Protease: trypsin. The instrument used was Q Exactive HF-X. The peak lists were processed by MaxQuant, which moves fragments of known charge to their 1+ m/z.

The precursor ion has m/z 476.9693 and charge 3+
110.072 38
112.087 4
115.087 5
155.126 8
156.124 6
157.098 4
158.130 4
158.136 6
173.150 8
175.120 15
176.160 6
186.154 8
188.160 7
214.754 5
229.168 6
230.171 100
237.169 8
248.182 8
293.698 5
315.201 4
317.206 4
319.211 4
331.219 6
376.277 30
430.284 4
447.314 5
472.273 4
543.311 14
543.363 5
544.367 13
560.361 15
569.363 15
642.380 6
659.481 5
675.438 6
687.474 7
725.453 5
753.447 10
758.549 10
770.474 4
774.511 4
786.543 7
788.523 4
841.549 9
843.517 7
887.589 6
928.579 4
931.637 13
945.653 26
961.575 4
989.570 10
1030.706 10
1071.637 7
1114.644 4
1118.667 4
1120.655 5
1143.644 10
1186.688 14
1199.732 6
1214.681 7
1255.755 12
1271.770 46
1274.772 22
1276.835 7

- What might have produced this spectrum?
  (tmt)-TVRPSVSPK(tmt)
Confidence: 99%

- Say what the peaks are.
  y1 376.277
y2++ 237.169
y3 560.361
y6 843.517
b1 331.219
b2 430.284
b3++ 293.698
b5 770.474
b3-NH3 569.363
b5-NH3 753.447
imm. R-NH3 112.087
whole tag 230.171

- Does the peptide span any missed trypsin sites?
  Zero.

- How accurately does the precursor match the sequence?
  -0.4 ppm, based on a calculated m/z of 476.9695.

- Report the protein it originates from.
  Fidgetin-like protein 1 (FIGNL1, Q6PIW4), residues 650 to 658.